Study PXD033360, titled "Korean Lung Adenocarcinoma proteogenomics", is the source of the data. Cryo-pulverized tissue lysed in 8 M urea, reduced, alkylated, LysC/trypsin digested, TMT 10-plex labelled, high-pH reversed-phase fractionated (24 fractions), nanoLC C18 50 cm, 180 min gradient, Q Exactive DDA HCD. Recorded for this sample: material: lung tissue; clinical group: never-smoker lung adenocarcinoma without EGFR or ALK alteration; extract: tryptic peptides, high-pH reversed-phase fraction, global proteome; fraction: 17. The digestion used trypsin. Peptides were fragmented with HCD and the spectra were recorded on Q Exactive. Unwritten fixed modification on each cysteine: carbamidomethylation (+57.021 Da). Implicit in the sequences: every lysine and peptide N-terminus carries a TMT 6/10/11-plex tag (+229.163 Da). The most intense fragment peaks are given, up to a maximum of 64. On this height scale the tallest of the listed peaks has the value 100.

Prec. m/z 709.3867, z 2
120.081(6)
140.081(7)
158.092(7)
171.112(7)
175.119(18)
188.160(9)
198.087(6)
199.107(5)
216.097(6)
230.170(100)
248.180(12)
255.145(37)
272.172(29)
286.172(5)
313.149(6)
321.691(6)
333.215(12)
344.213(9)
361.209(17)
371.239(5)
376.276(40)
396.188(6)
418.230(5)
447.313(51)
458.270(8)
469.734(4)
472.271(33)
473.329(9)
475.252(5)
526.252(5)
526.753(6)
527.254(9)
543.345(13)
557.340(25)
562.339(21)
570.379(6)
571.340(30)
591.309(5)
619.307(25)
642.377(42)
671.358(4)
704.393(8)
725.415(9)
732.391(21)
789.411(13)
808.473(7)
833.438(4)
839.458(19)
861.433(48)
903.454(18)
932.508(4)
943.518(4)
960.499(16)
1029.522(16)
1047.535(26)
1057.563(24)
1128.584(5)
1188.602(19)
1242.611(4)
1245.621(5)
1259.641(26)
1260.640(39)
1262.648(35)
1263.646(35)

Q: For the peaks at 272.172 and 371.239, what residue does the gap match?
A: Gap of 99.067 observed, consistent with residue mass 99.068 for valine (V).

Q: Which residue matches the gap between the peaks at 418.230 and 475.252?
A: Spacing 57.022 -> glycine (G), residue mass 57.021.

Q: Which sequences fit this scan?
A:
- MGGGSIEVSVPR, 99%

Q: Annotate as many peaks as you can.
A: {"175.12": "y1", "272.17": "y2", "371.24": "y3", "458.27": "y4", "557.34": "y5", "943.52": "y9", "1057.56": "y11", "361.21": "b1", "418.23": "b2", "475.25": "b3", "619.31": "b5", "732.39": "b6", "861.43": "b7", "960.50": "b8", "1047.54": "b9", "158.09": "y1-NH3", "255.15": "y2-NH3", "1029.52": "b9-H2O", "1128.58": "b10-H2O", "333.22": "a1", "591.31": "a5", "704.39": "a6", "833.44": "a7", "932.51": "a8", "230.17": "intact tag"}

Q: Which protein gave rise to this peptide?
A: Far upstream element-binding protein 3 (FUBP3, Q96I24), residues 251 to 262.

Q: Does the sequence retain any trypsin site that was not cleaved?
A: No.